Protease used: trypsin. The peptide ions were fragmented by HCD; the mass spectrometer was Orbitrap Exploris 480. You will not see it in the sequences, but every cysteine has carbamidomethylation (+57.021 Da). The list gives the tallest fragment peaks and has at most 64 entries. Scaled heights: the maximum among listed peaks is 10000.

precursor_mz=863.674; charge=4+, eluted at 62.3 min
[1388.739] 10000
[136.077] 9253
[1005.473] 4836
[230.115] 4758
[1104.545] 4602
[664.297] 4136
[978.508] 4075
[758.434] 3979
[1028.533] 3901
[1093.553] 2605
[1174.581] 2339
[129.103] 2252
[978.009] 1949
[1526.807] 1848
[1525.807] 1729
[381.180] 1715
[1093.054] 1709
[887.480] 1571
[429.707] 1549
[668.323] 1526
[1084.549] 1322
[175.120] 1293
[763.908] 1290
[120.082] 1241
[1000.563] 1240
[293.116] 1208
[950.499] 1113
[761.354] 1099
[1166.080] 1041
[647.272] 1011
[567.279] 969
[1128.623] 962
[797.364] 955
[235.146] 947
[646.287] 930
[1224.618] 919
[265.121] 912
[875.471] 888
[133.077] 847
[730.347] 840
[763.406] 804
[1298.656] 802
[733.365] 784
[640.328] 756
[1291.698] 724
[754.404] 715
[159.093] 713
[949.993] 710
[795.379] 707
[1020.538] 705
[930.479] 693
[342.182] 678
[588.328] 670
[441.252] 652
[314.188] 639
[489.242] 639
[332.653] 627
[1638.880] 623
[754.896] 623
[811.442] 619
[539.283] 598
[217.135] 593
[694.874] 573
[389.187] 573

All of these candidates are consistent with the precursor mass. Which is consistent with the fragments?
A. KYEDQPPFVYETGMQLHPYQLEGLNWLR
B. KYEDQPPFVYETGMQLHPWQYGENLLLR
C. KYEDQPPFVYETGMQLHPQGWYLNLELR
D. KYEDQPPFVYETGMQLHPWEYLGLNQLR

Option A.

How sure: 99%
Explained peaks:
120.082 imm. F
136.077 imm. Y
159.093 imm. W
175.120 y1
265.121 internal-YE-CO
293.116 internal-YE
332.653 b5 2+
342.182 internal-PPF
381.180 b6 2+
389.187 internal-PYQ
429.707 b7 2+
441.252 internal-PPFV
588.328 y4
646.287 b5-H2O
647.272 b5-NH3
664.297 b5
694.874 y11 2+
733.365 internal-PPFVYE
754.404 y12-H2O 2+
754.896 y12-NH3 2+
758.434 y6
761.354 b6
763.406 y12 2+
763.908 y12 2+ M+1
811.442 y13-NH3 2+
875.471 y14-NH3 2+
887.480 y7
978.009 y16 2+
978.508 y16 2+ M+1
1000.563 y8
1005.473 b8
1028.533 y17 2+
1084.549 y18-NH3 2+
1093.054 y18 2+
1093.553 y18 2+ M+1
1104.545 b9
1128.623 y9
1166.080 y19-NH3 2+
1174.581 y19 2+
1291.698 y10
1388.739 y11
1525.807 y12
1526.807 y12 M+1
1638.880 y13